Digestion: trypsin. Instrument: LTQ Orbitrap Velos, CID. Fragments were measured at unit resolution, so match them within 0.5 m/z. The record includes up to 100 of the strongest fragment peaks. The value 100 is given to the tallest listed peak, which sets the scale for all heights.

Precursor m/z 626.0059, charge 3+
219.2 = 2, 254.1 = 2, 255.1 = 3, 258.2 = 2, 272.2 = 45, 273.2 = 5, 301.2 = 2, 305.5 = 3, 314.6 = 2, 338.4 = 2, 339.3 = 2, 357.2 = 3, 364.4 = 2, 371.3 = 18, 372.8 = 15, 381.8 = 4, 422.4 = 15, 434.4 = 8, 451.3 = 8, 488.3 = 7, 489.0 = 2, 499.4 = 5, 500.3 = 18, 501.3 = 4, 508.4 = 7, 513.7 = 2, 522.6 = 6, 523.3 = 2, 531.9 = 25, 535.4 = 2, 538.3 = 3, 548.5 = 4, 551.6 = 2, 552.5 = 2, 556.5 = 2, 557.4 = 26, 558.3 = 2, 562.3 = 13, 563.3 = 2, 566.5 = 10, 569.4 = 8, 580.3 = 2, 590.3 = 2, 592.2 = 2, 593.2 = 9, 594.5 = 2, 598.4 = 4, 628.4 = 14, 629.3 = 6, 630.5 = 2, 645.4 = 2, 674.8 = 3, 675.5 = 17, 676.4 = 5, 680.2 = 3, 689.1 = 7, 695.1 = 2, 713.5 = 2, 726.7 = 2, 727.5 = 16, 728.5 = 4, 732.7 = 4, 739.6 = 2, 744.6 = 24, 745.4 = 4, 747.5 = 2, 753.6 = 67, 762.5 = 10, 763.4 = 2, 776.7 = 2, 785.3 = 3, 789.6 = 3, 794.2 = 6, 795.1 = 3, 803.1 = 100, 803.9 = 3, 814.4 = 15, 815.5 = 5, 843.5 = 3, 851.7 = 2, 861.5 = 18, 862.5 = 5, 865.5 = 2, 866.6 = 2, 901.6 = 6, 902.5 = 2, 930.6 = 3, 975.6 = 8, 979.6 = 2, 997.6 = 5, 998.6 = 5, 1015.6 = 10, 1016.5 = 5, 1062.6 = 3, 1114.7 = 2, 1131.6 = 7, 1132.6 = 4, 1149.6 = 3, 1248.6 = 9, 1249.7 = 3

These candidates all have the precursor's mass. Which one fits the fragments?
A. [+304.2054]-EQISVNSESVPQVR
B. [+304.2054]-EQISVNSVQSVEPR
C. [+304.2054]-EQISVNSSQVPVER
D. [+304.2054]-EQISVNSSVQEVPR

D; [+304.2054]-EQISVNSSVQEVPR. The b and y ion matches total 16 for A, 16 for B, 18 for C and 23 for D.

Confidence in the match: 0.99
Fragment ions:
254.1 y2-H2O
255.1 y2-NH3
272.2 y2
371.3 y3
434.4 b1
451.3 y8++
500.3 y4
501.3 y4 isotope
508.4 y9++
531.9 b7++
562.3 b2
563.3 b2 isotope
566.5 b8-H2O++
628.4 y5
629.3 y5 isotope
675.5 b3
676.4 b3 isotope
727.5 y6
728.5 y6 isotope
744.6 b11-H2O++ or b4-H2O
753.6 b11++
762.5 b4
763.4 b4 isotope
803.1 b12++
814.4 y7
815.5 y7 isotope
843.5 b5-H2O
861.5 b5
862.5 b5 isotope
901.6 y8
902.5 y8 isotope
975.6 b6
1015.6 y9
1016.5 y9 isotope
1062.6 b7
1114.7 y10
1131.6 b8-H2O
1149.6 b8
1248.6 b9
1249.7 b9 isotope